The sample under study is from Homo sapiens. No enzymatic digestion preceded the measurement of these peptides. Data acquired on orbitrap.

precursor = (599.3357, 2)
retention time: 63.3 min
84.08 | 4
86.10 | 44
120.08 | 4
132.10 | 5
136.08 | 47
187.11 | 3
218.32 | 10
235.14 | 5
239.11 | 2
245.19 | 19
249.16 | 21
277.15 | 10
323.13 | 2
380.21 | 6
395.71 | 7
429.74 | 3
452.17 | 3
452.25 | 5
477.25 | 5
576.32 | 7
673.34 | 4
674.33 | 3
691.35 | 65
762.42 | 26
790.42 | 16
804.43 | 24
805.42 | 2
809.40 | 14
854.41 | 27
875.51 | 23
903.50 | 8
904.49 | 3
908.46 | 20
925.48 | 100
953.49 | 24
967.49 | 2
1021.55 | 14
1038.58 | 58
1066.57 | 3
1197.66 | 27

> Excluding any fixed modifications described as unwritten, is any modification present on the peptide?
No, none to report.

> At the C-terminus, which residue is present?
Leucine or isoleucine, written L/I.

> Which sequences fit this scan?
#1 RYKQDVYLL - 99%

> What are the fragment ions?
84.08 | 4 imm(K-NH3)
86.10 | 44 imm(L/I)
120.08 | 4 n/a
132.10 | 5 y1
136.08 | 47 imm(Y)
187.11 | 3 n/a
218.32 | 10 n/a
235.14 | 5 n/a
239.11 | 2 n/a
245.19 | 19 y2
249.16 | 21 n/a
277.15 | 10 n/a
323.13 | 2 n/a
380.21 | 6 n/a
395.71 | 7 b6^2+
429.74 | 3 n/a
452.17 | 3 n/a
452.25 | 5 n/a
477.25 | 5 b7^2+
576.32 | 7 b4
673.34 | 4 b5-H2O
674.33 | 3 b5-NH3
691.35 | 65 b5
762.42 | 26 a6
790.42 | 16 b6
804.43 | 24 n/a
805.42 | 2 n/a
809.40 | 14 n/a
854.41 | 27 n/a
875.51 | 23 n/a
903.50 | 8 n/a
904.49 | 3 n/a
908.46 | 20 n/a
925.48 | 100 n/a
953.49 | 24 b7
967.49 | 2 n/a
1021.55 | 14 n/a
1038.58 | 58 a8
1066.57 | 3 b8
1197.66 | 27 precursor